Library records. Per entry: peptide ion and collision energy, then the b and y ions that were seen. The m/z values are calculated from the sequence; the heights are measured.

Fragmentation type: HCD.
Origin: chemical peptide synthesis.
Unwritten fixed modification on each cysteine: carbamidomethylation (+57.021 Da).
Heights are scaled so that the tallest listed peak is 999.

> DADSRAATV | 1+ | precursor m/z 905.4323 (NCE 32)
604.3413   999 y6,
790.4053   285 y8,
545.2314   105 b5,
788.3533   28 b8,
719.3682   23 y7,
302.0983   23 b3,
616.2686   22 b6,
687.3057   20 b7

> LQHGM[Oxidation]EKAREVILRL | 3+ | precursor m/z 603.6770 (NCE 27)
784.4405   999 y13^2,
715.9110   501 y12^2,
242.1499   293 b2,
379.2088   148 b3,
132.1019   82 y1,
549.3613   76 y9^2,
687.4003   45 y11^2,
848.4698   35 y14^2,
534.2744   34 b9^2,
613.8826   28 y10^2,
485.3138   17 y8^2

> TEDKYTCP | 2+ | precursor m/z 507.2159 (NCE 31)
116.0706   999 y1,
231.0975   329 b2,
783.3342   262 y6,
738.3304   178 b6,
276.1013   176 y2,
898.3611   145 b7,
637.2828   90 b5,
346.1245   78 b3,
474.2195   25 b4

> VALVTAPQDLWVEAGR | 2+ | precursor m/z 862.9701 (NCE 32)
1170.5902   999 y10,
284.1969   617 b3,
1342.6750   419 y12,
171.1128   344 b2,
1241.6273   220 y11,
585.7988   189 y10^2,
830.4519   167 y7,
303.1775   131 y3,
432.2201   106 y4,
717.3679   101 y6,
531.2885   85 y5,
945.4789   70 y8,
1441.7434   68 y13,
383.2653   64 b4,
555.3501   50 b6,
484.3130   44 b5,
232.1404   44 y2,
1073.5375   32 y9,
175.1190   31 y1,
621.3173   31 y11^2,
1554.8275   9 y14,
813.4359   5 y15^2,
721.3754   4 y13^2,
537.2723   3 y9^2,
1008.5724   2 b10

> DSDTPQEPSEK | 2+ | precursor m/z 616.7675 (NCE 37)
460.2402   999 y4,
814.3941   666 y7,
407.7007   276 y7^2,
203.0663   200 b2,
589.2828   181 y5,
318.0932   156 b3,
419.1409   137 b4,
363.1874   127 y3,
717.3414   103 y6,
147.1128   103 y1,
276.1554   80 y2,
915.4418   74 y8,
1030.4688   43 y9,
458.2245   18 y8^2

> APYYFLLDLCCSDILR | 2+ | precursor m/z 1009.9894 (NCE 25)
1151.5183   999 y9,
1264.6024   789 y10,
1377.6865   508 y11,
923.4073   496 y7,
755.3763   455 b6,
1524.7549   436 y12,
1036.4915   405 y8,
868.4603   314 b7,
642.2922   260 b5,
983.4873   250 b8,
495.2238   224 b4,
332.1605   201 b3,
974.4708   176 y15^2,
763.3767   171 y6,
1687.8182   170 y13,
1096.5714   126 b9,
169.0972   101 b2,
288.2030   87 y2,
401.2871   85 y3,
1850.8816   81 y14,
175.1190   80 y1,
603.3461   76 y5,
844.4128   75 y13^2,
925.9444   61 y14^2,
516.3140   42 y4,
1256.6021   42 b10,
1844.8597   33 b15,
1618.6917   31 b13,
1731.7756   29 b14,
762.8811   12 y12^2,
689.3469   11 y11^2

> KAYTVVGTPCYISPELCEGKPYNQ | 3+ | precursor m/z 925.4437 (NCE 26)
147.0764   999 y1,
667.8059   296 y11^2,
521.2354   201 y4,
820.4564   200 b8,
1176.0741   145 b21^2,
1240.6030   138 b11,
261.1194   133 y2,
1334.6045   129 y11,
662.3872   129 b6,
706.3519   123 y6,
995.4251   119 y8,
1077.5398   113 b10,
720.8632   82 b13^2,
1353.6871   73 b12,
620.8052   70 b11^2,
711.3219   68 y12^2,
835.3945   65 y7,
539.2735   57 b10^2,
563.3188   54 b5

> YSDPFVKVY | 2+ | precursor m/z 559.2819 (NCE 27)
752.4341   999 y6,
376.7207   542 y6^2,
366.1296   364 b3,
867.4611   345 y7,
251.1026   340 b2,
409.2445   332 y3,
434.2342   282 y7^2,
954.4931   252 y8,
182.0812   252 y1,
709.3192   176 b6,
936.4825   161 b8,
655.3813   146 y5,
508.3130   135 y4,
281.1496   97 y2,
610.2507   52 b5,
837.4141   47 b7,
328.1943   24 y5^2,
468.7449   20 b8^2,
463.1823   19 b4,
477.7502   7 y8^2

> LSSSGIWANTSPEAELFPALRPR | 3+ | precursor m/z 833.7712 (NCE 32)
978.0103   999 y17^2,
884.9706   548 y16^2,
849.4521   357 y15^2,
1063.0631   159 y19^2,
792.4307   123 y14^2,
1150.0951   121 y21^2,
741.9068   116 y13^2,
698.3908   110 y12^2,
1034.5524   105 y18^2,
1106.5791   89 y20^2,
1193.6111   85 y22^2,
432.2089   78 b5,
201.1234   69 b2,
709.4468   57 y6,
272.1717   50 y2,
585.3431   39 y10^2,
1395.7743   27 y12,
856.5152   24 y7,
545.2930   23 b6,
355.2270   23 y6^2,
175.1190   21 y1,
1169.6790   18 y10,
802.4094   18 b8,
731.3723   18 b7,
485.3033   16 y8^2,
428.7612   9 y7^2,
428.2728   8 y3,
288.1554   8 b3,
1482.8064   6 y13,
649.8644   5 y11^2,
916.4523   5 b9,
549.8246   4 y9^2,
1298.7216   4 y11,
541.3569   4 y4,
1697.8970   4 y15

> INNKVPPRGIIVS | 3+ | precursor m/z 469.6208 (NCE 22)
601.8720   999 b11^2,
651.4062   691 b12^2,
470.2722   328 b4,
106.0499   286 y1,
545.3300   131 b10^2,
205.1183   64 y2,
569.3406   46 b5,
228.1343   21 b2,
647.3855   13 y12^2,
342.1772   12 b3,
371.2345   11 y7^2,
488.3079   8 y5,
1089.6527   7 b10,
419.7609   5 y8^2,
838.5145   5 y8,
741.4617   5 y7,
1202.7368   5 b11,
590.3641   4 y11^2